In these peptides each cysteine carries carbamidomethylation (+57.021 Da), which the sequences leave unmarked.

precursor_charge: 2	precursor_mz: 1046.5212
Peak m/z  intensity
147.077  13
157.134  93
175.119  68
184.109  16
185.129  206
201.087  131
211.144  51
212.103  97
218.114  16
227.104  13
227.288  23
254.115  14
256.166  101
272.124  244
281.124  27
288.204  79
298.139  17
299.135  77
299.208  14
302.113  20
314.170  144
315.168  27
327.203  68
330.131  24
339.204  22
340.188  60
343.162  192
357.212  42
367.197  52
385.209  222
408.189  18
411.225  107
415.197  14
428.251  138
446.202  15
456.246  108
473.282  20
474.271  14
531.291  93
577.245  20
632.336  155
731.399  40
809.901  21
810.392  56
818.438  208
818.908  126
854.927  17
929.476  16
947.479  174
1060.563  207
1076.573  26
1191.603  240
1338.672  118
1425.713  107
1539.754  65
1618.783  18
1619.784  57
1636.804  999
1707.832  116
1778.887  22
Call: LAEAAPNSFMLESVTGGEIR
Estimated confidence: confident
PTMs: none | Cleavages seen: 17 of 19 | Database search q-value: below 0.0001 | Protein: Anthranilate synthase component 1 (trpE, A1B3Y0) | Organism: Paracoccus denitrificans | Neutral mass: 2091.028 Da | Order taken from the database: L1-A2, G17-E18
Fragment matches:
157.134 → a2
175.119 → y1
184.109 → PN-CO internal
185.129 → b2
201.087 → AE internal
212.103 → PN internal
254.115 → AEA-H2O internal
272.124 → AEA internal
281.124 → PNS-H2O internal
288.204 → y2
299.135 → PNS internal
314.170 → b3
315.168 → VTGG internal
343.162 → AEAA internal
357.212 → a4
367.197 → b4-H2O
385.209 → b4
428.251 → a5
446.202 → PNSF internal
456.246 → b5
474.271 → y4
531.291 → y5
577.245 → PNSFM internal
632.336 → y6
731.399 → y7
809.901 → y15-H2O^2
810.392 → y15-NH3^2
818.438 → y8
818.908 → y15^2
929.476 → y9-H2O
947.479 → y9
1060.563 → y10
1191.603 → y11
1338.672 → y12
1425.713 → y13
1539.754 → y14
1618.783 → b16
1619.784 → y15-NH3
1636.804 → y15
1707.832 → y16
1778.887 → y17

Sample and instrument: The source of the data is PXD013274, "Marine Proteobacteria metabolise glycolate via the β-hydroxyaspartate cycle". The sample under study is from Paracoccus denitrificans PD1222. Sample conditions: strain: PD1222; material: cells; time: mid-exponential phase; extract: SDS lysate, tryptic peptides (SP3). The sample was digested using trypsin. Spectrometer: Q Exactive.